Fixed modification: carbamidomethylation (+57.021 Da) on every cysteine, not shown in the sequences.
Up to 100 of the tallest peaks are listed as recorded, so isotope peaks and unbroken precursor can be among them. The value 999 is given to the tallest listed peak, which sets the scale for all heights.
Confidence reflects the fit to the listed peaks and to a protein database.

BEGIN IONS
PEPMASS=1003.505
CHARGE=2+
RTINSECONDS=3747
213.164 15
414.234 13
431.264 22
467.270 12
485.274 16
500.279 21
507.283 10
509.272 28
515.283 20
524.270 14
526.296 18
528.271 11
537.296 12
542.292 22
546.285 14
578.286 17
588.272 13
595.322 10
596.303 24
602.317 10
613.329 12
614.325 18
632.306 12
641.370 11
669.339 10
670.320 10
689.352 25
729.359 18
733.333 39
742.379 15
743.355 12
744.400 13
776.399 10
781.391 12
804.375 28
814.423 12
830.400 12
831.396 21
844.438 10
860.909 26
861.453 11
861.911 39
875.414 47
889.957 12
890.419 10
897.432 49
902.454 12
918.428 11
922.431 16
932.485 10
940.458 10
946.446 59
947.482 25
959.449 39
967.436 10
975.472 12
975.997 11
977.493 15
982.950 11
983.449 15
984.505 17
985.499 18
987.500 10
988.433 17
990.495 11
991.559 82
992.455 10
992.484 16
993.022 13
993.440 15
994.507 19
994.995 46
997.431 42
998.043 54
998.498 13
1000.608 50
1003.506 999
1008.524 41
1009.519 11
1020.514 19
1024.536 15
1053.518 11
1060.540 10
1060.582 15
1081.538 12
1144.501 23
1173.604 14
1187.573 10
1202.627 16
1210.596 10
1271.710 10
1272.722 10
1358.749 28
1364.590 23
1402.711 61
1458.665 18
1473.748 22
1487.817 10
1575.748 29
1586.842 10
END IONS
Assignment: VLAFN[+0.9840]GSGSLLAAAGDDEGIK (confidence 0.75)
Measured neutral mass: 2004.995 Da
Peak labels:
- 213.164: b_2
- 431.264: b_4
- 528.271: b_5-H2O
- 546.285: b_5
- 729.359: b_8-H2O
- 733.333: y_7
- 804.375: y_8
- 861.911: y_18(2+)
- 875.414: y_9
- 897.432: y_19(2+)
- 946.446: y_10
- 947.482: b_10
- 994.507: p-H2O(2+)
- 994.995: p-NH3(2+)
- 1003.506: p(2+)
- 1060.582: b_11
- 1202.627: b_13
- 1575.748: y_17

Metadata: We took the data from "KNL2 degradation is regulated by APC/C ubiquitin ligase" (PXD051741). Sample from Arabidopsis thaliana. The sample: extract: IgG bead affinity purification, in-gel tryptic digest. The protease used was trypsin. Acquisition instrument: maXis.